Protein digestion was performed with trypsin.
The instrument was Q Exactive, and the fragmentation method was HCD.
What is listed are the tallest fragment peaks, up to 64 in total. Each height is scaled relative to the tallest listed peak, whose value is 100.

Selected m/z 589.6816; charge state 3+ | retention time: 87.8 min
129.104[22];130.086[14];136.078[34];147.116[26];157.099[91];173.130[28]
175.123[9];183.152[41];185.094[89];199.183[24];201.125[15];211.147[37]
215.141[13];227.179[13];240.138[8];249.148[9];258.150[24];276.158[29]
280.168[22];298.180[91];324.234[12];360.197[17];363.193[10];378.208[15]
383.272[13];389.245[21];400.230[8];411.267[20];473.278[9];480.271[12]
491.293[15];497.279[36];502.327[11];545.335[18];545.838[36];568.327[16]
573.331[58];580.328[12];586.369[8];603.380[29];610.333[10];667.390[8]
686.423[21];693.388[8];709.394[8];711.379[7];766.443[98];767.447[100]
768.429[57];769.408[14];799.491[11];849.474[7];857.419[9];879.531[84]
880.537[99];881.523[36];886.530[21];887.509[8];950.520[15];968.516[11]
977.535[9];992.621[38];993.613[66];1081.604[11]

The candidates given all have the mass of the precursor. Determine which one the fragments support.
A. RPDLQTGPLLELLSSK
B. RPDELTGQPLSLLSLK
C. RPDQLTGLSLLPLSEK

Option: C; peptide: RPDQLTGLSLLPLSEK.

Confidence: 0.99
Annotated peaks: b3^2 185.09, y5 573.33, y2 276.16, y1-18 129.10, y8 886.53, b9-18 950.52, y9-18^2 491.29, y1-17 130.09, y7 799.49, b10 1081.60, b9 968.52, y3 363.19, b5 610.33, b6 711.38